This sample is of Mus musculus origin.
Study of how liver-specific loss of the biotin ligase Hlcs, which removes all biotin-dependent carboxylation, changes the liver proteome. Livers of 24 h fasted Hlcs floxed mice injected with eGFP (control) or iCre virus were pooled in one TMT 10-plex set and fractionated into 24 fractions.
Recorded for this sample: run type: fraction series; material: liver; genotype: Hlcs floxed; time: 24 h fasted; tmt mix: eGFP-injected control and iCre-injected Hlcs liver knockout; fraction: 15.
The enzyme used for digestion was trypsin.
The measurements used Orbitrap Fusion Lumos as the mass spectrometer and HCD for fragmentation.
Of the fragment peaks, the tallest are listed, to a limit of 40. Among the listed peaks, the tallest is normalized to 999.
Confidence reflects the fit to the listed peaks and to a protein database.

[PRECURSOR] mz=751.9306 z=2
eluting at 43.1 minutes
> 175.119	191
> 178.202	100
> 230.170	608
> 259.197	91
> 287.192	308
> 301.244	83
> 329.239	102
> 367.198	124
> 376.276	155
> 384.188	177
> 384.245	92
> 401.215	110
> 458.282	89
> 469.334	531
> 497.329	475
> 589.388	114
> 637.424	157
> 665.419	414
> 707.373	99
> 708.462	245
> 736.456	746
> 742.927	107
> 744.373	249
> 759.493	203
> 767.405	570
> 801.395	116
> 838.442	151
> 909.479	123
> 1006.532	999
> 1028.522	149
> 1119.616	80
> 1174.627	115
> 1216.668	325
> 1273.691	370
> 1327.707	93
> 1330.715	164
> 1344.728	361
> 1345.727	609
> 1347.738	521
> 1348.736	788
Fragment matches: 175.12 -> y1 | 401.22 -> y3 | 767.41 -> y7 | 838.44 -> y8 | 909.48 -> y9 | 1006.53 -> y10 | 1119.62 -> y11 | 1216.67 -> y12 | 287.19 -> b1 | 384.25 -> b2 | 497.33 -> b3 | 665.42 -> b5 | 736.46 -> b6 | 384.19 -> y3-NH3 | 259.20 -> a1 | 469.33 -> a3 | 637.42 -> a5 | 708.46 -> a6 | 742.93 -> precursor-H2O^2 | 367.20 -> internal-APPT | 230.17 -> intact tag
Plausible peptides:
#1 (tmt)-GPLPAAPPTAPER, probability 0.99
Share of listed intensity explained: 60%
Cleavages seen: 8 of 12
Source protein: Reticulon-4 (Rtn4, Q99P72)
Protein's organism: Mus musculus
Precursor neutral mass: 1501.847 Da